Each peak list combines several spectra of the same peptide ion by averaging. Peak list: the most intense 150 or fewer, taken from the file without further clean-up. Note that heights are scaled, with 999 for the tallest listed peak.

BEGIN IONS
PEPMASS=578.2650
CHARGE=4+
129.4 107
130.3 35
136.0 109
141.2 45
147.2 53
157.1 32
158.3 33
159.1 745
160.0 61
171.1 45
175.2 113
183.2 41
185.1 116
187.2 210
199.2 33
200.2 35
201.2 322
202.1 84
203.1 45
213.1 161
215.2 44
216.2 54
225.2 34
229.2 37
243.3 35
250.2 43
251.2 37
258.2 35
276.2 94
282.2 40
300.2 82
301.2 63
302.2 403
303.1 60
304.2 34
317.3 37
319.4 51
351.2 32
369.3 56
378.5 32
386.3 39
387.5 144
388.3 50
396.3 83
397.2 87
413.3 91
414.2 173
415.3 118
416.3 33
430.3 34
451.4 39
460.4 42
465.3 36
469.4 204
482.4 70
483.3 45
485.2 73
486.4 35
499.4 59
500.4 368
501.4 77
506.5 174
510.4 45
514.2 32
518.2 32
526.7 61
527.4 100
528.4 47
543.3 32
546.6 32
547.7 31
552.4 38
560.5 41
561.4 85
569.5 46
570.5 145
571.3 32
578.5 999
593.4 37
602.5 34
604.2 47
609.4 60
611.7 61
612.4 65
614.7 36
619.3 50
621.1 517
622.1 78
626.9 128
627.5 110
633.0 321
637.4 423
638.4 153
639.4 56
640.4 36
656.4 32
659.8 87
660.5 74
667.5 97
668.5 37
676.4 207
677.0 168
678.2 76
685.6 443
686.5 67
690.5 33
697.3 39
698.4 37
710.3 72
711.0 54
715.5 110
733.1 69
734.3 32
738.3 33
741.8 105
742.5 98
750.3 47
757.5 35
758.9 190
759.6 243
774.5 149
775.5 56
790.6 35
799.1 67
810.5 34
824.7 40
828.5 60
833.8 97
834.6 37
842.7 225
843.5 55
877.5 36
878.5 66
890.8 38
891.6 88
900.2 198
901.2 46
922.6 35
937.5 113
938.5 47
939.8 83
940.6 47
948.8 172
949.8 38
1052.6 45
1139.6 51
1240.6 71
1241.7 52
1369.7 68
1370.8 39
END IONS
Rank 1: SVDIPDSNIETSDYHHSHTR
Assignment confidence: 0.99
Lower-ranked matches: nothing close
Formula: C96H144N30O37
Intensity explained: 44%
Bonds covered: 16 of 19
Residues whose order the peaks leave open: S1-V2, N8-I9, S12-D13
Assigned peaks: 159.1 = a2 | 621.1 = y10++ | 685.6 = y11++ | 637.4 = y5 | 302.2 = b3 | 500.4 = y4 | 633.0 = y16+++ | 842.7 = y14++ | 187.2 = b2 | 676.4 = y11-H2O++ | 469.4 = y7++ | 900.2 = y15++ | 948.8 = y16++ | 638.4 = y5 iso1 | 774.5 = y6 | 570.5 = y9++ | 175.2 = y1 | 937.5 = y7 | 627.5 = b6 or b17-H2O+++ | 741.8 = y12++ or y19+++ | 276.2 = y2 | 413.3 = y3 | 397.2 = b4-H2O | 396.3 = y3-NH3 | 501.4 = y4 iso1 | 1240.6 = y10 | 482.4 = y4-H2O | 1369.7 = y11 | 799.1 = y13++ | 609.4 = b6-H2O | 775.5 = y6 iso1 | 1139.6 = y9 | 938.5 = y7 iso1 | 1370.8 = y11 iso1 | 258.2 = y2-H2O | 757.5 = y6-NH3

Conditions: Biological source: Zea mays. MS2 fragmentation method: HCD. The fragment scans are low resolution (about ±0.5 m/z).